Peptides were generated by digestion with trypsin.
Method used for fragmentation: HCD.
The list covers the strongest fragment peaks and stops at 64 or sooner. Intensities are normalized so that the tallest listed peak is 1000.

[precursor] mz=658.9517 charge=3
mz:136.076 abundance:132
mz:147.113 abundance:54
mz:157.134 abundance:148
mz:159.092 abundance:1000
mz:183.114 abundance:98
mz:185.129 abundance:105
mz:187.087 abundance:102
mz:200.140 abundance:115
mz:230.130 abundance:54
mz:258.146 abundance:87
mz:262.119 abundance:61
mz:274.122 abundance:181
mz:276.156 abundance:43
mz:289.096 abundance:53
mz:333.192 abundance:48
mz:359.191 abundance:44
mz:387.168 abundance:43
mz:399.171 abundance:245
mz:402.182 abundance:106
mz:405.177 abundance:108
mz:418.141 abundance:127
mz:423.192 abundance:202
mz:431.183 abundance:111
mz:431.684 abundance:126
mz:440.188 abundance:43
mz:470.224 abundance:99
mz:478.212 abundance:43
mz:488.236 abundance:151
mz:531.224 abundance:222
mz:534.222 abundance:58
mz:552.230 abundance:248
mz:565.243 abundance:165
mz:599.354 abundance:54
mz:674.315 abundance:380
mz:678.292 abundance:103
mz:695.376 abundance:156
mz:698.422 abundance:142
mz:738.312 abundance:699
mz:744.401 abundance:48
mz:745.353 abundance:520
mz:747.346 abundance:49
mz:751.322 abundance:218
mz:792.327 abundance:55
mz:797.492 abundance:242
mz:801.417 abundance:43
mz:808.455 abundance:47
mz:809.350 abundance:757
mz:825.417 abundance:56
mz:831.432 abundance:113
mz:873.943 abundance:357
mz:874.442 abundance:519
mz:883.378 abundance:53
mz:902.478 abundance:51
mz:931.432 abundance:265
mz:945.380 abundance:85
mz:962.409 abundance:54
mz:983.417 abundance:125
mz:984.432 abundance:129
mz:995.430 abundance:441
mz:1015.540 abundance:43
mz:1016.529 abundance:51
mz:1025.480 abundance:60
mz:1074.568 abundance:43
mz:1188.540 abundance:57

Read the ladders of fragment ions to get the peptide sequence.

The precursor, m/z 658.9517 with charge state 3+, has neutral mass 1973.833 Da.

The y ions, taken from the C-terminus, build up from water plus a proton (19.018):
y1 147.113: +128.095 = K
y2 276.156: +129.043 = E
y3 423.192: +147.036 = M(+15.99)
y4 552.230: +129.038 = E
y5 738.312: +186.082 = W
y6 809.350: +71.038 = A
y7 995.430: +186.080 = W
Remainder from the last y ion to MH+: 979.41 = residues left unassigned

Beginning at a proton (1.007), read the b ions from the N-terminus:
b2 274.122: +273.115 = a gap that could be C(+57.02) + L/I, or S + W
b3 402.182: +128.060 = Q
b4 531.224: +129.042 = E
b5 678.292: +147.068 = F

b 678.292 plus y 995.430 differs from the neutral mass plus two protons by 302.13 = residues left unassigned

Reading, N- to C-terminus: <273.115>QEF<302.13>WAWEM(+15.99)EK (unresolved stretches are given as masses).

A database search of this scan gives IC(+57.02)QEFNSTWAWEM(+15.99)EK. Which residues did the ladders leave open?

IC(+57.02) accounts for the 273.115 gap (calc. 273.115).
NST accounts for the 302.13 gap (calc. 302.123).
The whole peptide comes to 1973.829 Da, against 1973.833 measured.

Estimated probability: 0.99
Peaks accounted for: 147.11 -> y1+, 159.09 -> immonium W, 258.15 -> y2-H2O+, 262.12 -> int. FN, 274.12 -> b2+, 276.16 -> y2+, 289.10 -> int. C(+57.02)Q, 359.19 -> y3-CH4SO+, 387.17 -> int. AWE, 402.18 -> b3+, 405.18 -> y6++, 418.14 -> int. C(+57.02)QE, 423.19 -> y3+, 488.24 -> y4-CH4SO+, 531.22 -> b4+, 534.22 -> y4-H2O+, 552.23 -> y4+, 674.32 -> y5-CH4SO+, 678.29 -> b5+, 738.31 -> y5+, 745.35 -> y6-CH4SO+, 809.35 -> y6+, 931.43 -> y7-CH4SO+, 962.41 -> b8-H2O+, 995.43 -> y7+